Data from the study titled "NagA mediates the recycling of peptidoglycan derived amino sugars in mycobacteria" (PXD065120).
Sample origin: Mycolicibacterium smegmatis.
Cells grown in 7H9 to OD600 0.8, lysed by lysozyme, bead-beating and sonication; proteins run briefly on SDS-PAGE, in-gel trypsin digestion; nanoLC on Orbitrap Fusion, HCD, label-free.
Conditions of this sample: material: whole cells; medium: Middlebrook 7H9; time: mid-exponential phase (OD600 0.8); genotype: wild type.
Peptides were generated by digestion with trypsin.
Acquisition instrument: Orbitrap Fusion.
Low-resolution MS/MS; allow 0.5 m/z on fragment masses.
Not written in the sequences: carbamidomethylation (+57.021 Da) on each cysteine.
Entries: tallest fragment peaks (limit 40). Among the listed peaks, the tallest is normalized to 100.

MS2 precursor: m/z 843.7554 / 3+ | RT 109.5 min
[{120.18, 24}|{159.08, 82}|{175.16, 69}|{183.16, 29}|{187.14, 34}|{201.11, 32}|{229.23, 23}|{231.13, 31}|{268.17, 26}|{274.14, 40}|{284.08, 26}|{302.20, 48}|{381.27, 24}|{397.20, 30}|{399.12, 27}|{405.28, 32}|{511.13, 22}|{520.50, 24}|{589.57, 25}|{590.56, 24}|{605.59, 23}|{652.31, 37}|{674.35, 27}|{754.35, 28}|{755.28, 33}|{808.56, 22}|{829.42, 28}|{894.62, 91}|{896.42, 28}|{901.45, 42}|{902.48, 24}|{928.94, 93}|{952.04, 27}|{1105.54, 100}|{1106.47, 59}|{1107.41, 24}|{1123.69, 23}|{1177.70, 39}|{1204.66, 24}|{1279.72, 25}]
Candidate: TEAMAGLPPLSSGLVGFFAYDMVR 0.90
Formula: C115H177N27O33S2; Calculated monoisotopic mass: 2528.2444 Da; Mass error: +0.0 ppm; Share of listed intensity explained: 45%; Cleavages seen: 9 of 23; Protein match: Anthranilate synthase component 1 (trpE, A0QX93); Protein positions: 131-154; Measured neutral mass: 2528.244 Da; Residues the ladder does not order: T1-E2, M4-L7, P8-L14, G16-F17, A19-D21, M22-V23
Peaks accounted for: imm. F (120.18), y_1 (175.16), b_2 (231.13), y_2 or a_3 (274.14), b_3-H2O (284.08), b_3 (302.20), y_3 (405.28), b_7 (674.35), y_6 (754.35), y_7 (901.45), y_7 isotope (902.48), y_17^2 (928.94), y_9 (1105.54), y_9 isotope (1106.47), y_10 (1204.66)